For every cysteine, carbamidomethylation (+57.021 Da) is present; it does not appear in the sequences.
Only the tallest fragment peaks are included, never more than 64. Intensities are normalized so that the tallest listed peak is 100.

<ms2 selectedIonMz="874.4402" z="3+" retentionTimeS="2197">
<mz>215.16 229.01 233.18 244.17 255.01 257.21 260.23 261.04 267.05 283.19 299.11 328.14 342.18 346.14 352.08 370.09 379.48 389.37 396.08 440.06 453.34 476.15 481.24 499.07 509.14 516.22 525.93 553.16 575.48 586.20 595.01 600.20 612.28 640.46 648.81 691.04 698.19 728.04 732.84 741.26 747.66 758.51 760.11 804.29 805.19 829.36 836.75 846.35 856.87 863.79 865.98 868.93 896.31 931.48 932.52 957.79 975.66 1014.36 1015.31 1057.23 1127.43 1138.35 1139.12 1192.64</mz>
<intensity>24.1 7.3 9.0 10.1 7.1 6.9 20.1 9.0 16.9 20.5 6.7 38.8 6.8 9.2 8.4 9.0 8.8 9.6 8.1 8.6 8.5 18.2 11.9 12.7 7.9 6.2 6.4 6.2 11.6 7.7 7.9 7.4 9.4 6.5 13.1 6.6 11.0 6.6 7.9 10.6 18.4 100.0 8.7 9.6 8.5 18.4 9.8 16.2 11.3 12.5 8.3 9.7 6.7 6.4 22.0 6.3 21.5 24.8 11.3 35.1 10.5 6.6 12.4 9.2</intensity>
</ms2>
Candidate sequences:
#1 LTMYYSHEDRVVIGGAAPGQSELK (confidence 0.99)
Chemical formula: C115H181N31O37S; Calculated mass: 2620.2955 Da; Intensity explained: 52%; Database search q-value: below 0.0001; Organism: Bacillus subtilis; Observed mass: 2620.299 Da; Stretches of unproven order: L1-T2, S6-H7, E8-R10, G14-A16, P18-Q20, L23-K24
Matched peaks:
215.16  b2
260.23  y2
328.14  b3-H2O
346.14  b3
389.37  y3
476.15  y4
509.14  b4
586.20  y5-H2O
648.81  b10++
698.19  b11++
747.66  b12++
758.51  y7
804.29  b13++
829.36  y8
863.79  y17++
896.31  b7
975.66  y19++
1014.36  y11
1015.31  y11 13C
1057.23  y20++
1127.43  y12
1138.35  y21++

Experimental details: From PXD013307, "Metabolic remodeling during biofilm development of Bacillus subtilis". In terms of species, the sample is from Bacillus subtilis subsp. subtilis NCIB 3610 = ATCC 6051 = DSM 10. The sample: strain: NCIB 3610; material: pellicle biofilm cells; time: 28 h. Cleavage enzyme: trypsin. Fragmented using HCD. Fragment tolerance: 0.5 m/z.